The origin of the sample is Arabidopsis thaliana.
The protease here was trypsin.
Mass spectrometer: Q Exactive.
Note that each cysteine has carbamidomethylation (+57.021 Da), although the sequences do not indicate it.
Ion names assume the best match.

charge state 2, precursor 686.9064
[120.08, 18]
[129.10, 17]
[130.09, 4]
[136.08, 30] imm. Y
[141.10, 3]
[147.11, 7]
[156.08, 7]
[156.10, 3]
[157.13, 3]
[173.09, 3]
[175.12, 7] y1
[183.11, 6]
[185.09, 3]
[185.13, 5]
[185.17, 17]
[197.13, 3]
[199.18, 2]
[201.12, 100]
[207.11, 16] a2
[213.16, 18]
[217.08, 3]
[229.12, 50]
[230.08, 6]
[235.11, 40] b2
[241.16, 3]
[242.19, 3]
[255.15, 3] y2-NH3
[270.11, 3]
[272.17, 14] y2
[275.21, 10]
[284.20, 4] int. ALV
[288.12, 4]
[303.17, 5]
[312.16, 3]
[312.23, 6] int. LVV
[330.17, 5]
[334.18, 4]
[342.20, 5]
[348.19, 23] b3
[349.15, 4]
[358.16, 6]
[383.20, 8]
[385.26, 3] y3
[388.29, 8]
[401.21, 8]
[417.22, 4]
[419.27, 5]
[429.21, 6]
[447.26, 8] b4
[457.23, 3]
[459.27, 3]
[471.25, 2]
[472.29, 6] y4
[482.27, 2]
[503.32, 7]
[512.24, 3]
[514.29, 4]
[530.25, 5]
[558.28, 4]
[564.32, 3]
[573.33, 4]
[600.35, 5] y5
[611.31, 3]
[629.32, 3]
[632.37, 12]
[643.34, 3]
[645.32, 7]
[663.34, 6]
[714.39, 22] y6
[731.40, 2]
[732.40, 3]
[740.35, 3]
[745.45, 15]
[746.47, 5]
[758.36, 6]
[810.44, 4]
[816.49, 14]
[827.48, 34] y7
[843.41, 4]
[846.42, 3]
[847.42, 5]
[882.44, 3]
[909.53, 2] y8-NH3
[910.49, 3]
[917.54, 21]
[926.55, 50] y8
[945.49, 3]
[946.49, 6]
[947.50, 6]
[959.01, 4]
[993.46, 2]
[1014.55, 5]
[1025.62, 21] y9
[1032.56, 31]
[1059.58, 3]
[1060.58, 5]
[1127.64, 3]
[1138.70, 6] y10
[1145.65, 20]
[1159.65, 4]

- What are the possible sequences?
  YALVVLNQSLPR (confident)

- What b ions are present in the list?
  b2, b3 and b4.

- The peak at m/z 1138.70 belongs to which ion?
  It is y10 at m/z 1138.70: the last 10 residues (LVVLNQSLPR), charge 1+.

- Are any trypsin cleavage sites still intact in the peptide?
  Zero.

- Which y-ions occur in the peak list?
  y1, y2, y3, y4, y5, y6, y7, y8, y9 and y10.